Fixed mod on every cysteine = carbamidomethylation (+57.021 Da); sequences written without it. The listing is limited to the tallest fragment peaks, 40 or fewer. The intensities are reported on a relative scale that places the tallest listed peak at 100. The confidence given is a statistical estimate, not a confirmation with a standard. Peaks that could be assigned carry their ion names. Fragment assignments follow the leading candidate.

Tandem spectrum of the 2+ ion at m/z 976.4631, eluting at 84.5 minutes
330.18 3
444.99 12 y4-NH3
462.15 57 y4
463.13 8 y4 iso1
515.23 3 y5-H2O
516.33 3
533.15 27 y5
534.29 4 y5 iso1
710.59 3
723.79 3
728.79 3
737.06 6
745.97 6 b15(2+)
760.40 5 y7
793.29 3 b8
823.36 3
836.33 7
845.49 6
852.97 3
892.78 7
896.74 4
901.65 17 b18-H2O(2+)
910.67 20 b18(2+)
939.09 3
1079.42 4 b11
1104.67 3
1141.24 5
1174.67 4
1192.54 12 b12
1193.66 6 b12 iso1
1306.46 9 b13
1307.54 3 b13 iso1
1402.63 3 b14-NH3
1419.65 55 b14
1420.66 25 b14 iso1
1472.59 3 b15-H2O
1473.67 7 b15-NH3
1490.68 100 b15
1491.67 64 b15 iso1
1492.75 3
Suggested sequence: DDGVHPTAGQTLNIAPTMN 0.90
Modifications: none | Molecular formula: C81H130N24O30S | Calculated mass: 1950.9105 Da | Bonds covered: 7 of 18 | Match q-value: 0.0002 | Protein match: GTP-binding protein ypt3 (ypt3, P17610) | Position in protein: 184-202 | Species: Schizosaccharomyces pombe | Neutral mass: 1950.912 Da | Order not fixed by the main ion series: D1-A8, G9-T11, P16-M18

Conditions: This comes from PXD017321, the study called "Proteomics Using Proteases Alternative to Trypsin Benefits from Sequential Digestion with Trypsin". Biological source: Schizosaccharomyces pombe OY26. Recorded for this sample: strain: oy26; material: whole cell lysate; extract: in-gel digest with AspN. Proteolysis: Asp-N. The spectra come from LTQ Orbitrap Elite, and fragmentation was by CID. Fragments were measured at unit resolution, so match them within 0.5 m/z.